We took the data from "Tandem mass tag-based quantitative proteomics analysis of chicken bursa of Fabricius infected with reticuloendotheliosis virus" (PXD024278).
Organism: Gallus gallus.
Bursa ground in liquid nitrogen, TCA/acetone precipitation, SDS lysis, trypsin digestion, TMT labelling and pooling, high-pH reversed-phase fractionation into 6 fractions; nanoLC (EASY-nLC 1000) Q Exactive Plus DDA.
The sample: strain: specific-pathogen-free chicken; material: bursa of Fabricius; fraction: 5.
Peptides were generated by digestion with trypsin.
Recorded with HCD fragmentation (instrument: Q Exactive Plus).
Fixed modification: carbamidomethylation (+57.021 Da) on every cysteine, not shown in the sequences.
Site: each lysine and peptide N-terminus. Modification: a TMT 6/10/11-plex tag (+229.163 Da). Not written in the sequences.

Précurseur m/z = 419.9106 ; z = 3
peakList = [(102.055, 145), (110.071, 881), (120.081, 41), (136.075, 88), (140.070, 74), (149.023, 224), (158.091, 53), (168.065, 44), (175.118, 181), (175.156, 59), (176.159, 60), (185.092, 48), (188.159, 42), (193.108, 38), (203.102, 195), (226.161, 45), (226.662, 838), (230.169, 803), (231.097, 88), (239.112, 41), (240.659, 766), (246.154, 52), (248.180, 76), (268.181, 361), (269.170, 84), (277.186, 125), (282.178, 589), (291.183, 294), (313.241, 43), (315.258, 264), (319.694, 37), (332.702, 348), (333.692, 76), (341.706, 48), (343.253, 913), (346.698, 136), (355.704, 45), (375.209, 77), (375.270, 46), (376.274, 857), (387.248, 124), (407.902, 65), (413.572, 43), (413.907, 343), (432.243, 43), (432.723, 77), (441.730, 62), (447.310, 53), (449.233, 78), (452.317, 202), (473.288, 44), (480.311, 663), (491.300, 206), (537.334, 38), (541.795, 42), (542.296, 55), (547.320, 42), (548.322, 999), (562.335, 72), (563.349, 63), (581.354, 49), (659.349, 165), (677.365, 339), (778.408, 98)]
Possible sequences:
1) IHTEGDK, 50%
2) LHTEGDK, 50%
Precursor neutral mass: 1256.710 Da
Labelled peaks under the best match: y1 (376.274); y2 (491.300); y2^2+ (246.154); y3 (548.322); y4 (677.365); y5 (778.408); b1 (343.253); b2 (480.311); b2^2+ (240.659); b3 (581.354); b3^2+ (291.183); b4^2+ (355.704); b6^2+ (441.730); y2-18 (473.288); y4-18 (659.349); y6-18^2+ (449.233); b3-18 (563.349); b3-18^2+ (282.178); b4-18^2+ (346.698); b5-18^2+ (375.209); b6-18^2+ (432.723); a1 (315.258); a2 (452.317); prec-18^3+ (413.907); int. TE-28 (203.102); int. TE (231.097); int. HT (239.112); immonium E (102.055); immonium H (110.071); tag ion (230.169)